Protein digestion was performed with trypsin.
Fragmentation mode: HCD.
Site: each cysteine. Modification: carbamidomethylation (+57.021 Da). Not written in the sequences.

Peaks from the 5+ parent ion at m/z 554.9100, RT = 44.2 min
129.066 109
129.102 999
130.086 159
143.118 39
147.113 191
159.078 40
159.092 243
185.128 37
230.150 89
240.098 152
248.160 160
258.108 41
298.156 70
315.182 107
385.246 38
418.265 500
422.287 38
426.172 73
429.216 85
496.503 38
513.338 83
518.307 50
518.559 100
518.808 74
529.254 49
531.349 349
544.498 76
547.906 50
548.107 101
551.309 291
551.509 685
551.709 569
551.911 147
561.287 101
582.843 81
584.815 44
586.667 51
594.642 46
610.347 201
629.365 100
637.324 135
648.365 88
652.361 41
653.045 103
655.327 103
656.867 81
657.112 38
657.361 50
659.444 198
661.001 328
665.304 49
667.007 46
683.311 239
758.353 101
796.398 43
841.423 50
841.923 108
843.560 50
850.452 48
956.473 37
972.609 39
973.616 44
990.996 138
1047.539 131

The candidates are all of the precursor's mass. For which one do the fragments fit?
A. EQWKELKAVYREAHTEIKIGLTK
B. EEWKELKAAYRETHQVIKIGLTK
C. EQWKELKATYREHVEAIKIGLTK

Answer: C

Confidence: 99%
Ion assignments:
* 129.102 = y1-H2O
* 130.086 = y1-NH3
* 147.113 = y1
* 159.092 = W immonium
* 185.128 = internal-AI
* 230.150 = y2-H2O
* 240.098 = b2-H2O
* 248.160 = y2
* 258.108 = b2
* 315.182 = internal-WK
* 385.246 = internal-IGLT
* 418.265 = y4
* 422.287 = y8 2+
* 426.172 = b3-H2O
* 513.338 = y5-H2O
* 531.349 = y5
* 551.309 = precursor-H2O 5+
* 551.509 = precursor-NH3 5+
* 551.709 = precursor-NH3 5+ isotope
* 551.911 = precursor-NH3 5+ 2nd isotope
* 586.667 = y15 3+
* 610.347 = y16 3+
* 653.045 = y17 3+
* 659.444 = y6
* 667.007 = b16 3+
* 683.311 = b5-H2O
* 796.398 = b6-H2O
* 841.423 = b13-H2O 2+
* 841.923 = b13-NH3 2+
* 843.560 = y8
* 972.609 = y9
* 973.616 = y9 isotope
* 990.996 = b16-H2O 2+
* 1047.539 = b17-H2O 2+